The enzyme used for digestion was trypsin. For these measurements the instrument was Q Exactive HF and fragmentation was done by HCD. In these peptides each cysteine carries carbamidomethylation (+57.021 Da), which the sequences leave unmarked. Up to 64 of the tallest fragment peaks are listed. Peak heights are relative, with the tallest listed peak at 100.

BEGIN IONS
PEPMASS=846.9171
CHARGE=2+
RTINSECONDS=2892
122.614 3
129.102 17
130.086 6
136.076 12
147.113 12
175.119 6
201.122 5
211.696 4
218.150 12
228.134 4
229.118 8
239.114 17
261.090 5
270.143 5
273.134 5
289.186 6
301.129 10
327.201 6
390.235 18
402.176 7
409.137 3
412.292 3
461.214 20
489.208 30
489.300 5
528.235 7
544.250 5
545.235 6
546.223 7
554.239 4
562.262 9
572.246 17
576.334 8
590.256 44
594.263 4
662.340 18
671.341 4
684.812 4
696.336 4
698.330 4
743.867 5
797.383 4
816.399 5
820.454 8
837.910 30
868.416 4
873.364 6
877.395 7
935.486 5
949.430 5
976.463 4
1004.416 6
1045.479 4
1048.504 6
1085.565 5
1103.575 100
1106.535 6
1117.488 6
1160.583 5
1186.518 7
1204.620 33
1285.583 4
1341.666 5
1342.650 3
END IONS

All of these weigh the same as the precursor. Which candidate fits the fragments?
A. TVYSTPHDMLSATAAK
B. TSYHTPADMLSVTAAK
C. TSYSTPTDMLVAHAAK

Selected: B, TSYHTPADMLSVTAAK. Matched b and y ion counts: 5 for A, 17 for B and 5 for C.

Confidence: 99%
Explained peaks: 129.102 -> y1-H2O, 130.086 -> y1-NH3, 136.076 -> imm. Y, 147.113 -> y1, 201.122 -> y2-NH3, 218.150 -> y2, 239.114 -> internal-HT, 270.143 -> internal-TPA, 273.134 -> internal-YH-CO, 289.186 -> y3, 301.129 -> internal-YH, 390.235 -> y4, 402.176 -> internal-YHT, 461.214 -> a4, 489.208 -> b4, 489.300 -> y5, 562.262 -> a5, 572.246 -> b5-H2O, 576.334 -> y6, 590.256 -> b5, 662.340 -> y13-H2O 2+, 671.341 -> y13 2+, 743.867 -> y14-H2O 2+, 820.454 -> y8, 837.910 -> p-H2O 2+, 873.364 -> b8, 935.486 -> y9, 1004.416 -> b9, 1085.565 -> y11-H2O, 1103.575 -> y11, 1117.488 -> b10, 1186.518 -> b11-H2O, 1204.620 -> y12, 1285.583 -> b12-H2O, 1341.666 -> y13